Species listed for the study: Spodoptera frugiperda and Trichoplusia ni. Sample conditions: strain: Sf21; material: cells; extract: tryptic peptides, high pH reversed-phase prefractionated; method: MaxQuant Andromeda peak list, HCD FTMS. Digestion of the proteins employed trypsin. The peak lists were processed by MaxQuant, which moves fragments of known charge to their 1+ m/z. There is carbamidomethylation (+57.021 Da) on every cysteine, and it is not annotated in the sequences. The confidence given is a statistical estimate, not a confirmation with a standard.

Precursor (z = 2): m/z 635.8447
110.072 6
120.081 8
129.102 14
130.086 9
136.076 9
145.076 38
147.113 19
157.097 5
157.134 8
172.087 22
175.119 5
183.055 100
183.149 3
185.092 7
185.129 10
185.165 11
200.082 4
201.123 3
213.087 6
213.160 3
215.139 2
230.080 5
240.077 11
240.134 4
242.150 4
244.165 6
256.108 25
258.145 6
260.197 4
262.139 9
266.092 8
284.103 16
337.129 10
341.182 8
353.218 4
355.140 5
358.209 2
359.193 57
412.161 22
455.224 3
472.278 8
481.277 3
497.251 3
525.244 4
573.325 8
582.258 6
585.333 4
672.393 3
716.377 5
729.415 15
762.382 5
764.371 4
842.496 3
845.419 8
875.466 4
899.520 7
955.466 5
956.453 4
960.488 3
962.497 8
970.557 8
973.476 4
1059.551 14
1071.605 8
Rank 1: LAIQEMLNNPK (confidence 0.90)
Calculated mass: 1269.6751 Da
Error: -0.2 ppm
Matched intensity: 17%
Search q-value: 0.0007
Precursor neutral mass: 1269.675 Da
Residues whose order the peaks leave open: L1-A2, L7-N8
Ions assigned:
110.072 6 ?
120.081 8 ?
129.102 14 y1-H2O
130.086 9 y1-NH3
136.076 9 ?
145.076 38 ?
147.113 19 y1
157.097 5 ?
157.134 8 a2
172.087 22 ?
175.119 5 ?
183.055 100 ?
183.149 3 ?
185.092 7 ?
185.129 10 b2
185.165 11 ?
200.082 4 ?
201.123 3 ?
213.087 6 ?
213.160 3 ?
215.139 2 ?
230.080 5 ?
240.077 11 ?
240.134 4 ?
242.150 4 ?
244.165 6 y2
256.108 25 ?
258.145 6 ?
260.197 4 ?
262.139 9 ?
266.092 8 ?
284.103 16 ?
337.129 10 ?
341.182 8 y3-NH3
353.218 4 ?
355.140 5 ?
358.209 2 y3
359.193 57 ?
412.161 22 ?
455.224 3 y4-NH3
472.278 8 ?
481.277 3 ?
497.251 3 ?
525.244 4 ?
573.325 8 ?
582.258 6 ?
585.333 4 y5
672.393 3 ?
716.377 5 y6
729.415 15 ?
762.382 5 ?
764.371 4 ?
842.496 3 ?
845.419 8 y7
875.466 4 ?
899.520 7 ?
955.466 5 y8-H2O
956.453 4 y8-NH3
960.488 3 ?
962.497 8 ?
970.557 8 ?
973.476 4 y8
1059.551 14 ?
1071.605 8 ?